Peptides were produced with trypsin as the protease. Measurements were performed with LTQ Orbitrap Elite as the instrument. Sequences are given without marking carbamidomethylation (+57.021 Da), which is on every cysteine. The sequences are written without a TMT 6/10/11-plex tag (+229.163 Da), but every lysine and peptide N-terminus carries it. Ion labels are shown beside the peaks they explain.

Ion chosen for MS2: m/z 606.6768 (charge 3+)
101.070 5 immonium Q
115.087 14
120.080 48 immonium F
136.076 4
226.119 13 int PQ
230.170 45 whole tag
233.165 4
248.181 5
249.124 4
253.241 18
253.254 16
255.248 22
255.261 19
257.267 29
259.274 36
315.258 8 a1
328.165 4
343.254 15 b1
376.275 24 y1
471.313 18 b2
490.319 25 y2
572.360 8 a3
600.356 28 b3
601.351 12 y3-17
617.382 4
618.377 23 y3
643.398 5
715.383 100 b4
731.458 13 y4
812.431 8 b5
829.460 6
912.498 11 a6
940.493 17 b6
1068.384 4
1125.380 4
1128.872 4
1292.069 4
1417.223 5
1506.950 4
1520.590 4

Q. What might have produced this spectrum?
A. LQEDPQFLQNK
Estimated probability: 99%
Not ruled out: nothing close

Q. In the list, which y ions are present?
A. y1, y2, y3 and y4.

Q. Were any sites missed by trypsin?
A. None were missed.